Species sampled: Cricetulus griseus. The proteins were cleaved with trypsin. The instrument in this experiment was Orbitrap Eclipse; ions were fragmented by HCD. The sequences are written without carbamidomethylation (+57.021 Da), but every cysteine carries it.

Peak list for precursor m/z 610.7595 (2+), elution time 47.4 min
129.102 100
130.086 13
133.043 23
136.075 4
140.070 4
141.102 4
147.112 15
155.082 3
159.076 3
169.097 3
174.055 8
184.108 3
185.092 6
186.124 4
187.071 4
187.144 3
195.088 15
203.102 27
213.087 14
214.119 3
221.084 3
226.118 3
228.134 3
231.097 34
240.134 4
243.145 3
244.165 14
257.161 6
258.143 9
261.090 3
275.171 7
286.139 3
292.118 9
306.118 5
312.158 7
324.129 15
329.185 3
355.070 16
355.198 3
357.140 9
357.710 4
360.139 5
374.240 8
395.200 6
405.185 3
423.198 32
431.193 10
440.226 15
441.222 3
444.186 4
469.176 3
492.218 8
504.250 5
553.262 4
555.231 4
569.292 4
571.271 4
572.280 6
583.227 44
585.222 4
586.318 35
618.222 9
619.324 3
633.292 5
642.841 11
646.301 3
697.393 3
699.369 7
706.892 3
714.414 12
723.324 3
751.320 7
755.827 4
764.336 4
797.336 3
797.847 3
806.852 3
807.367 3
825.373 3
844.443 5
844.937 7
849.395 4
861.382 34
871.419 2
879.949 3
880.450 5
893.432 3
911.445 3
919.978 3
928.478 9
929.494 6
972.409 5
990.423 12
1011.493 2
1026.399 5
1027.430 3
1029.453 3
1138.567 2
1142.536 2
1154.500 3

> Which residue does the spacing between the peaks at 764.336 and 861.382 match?
That is a gap of 97.046, so it matches proline (P) (residue mass 97.053).

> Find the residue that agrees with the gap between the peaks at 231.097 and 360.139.
The gap comes to 129.042. The residue that fits is glutamate (E), residue mass 129.043.

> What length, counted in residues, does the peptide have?
The peptide is 10 residues long.

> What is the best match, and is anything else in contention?
TEEPMEMEPK (0.99)

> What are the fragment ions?
129.102 [y1-H2O+], 231.097 [b2+], 861.382 [y7+], 203.102 [a2+], 147.112 [y1+], 213.087 [b2-H2O+], 244.165 [y2+], 130.086 [y1-NH3+], 990.423 [y8+], 431.193 [y7++], 618.222 [int PMEME], 972.409 [y8-H2O+], 633.292 [y5+], 360.139 [b3+], 504.250 [y4+], 764.336 [y6+], 355.198 [y3-H2O+]

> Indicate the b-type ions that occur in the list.
b2 and b3.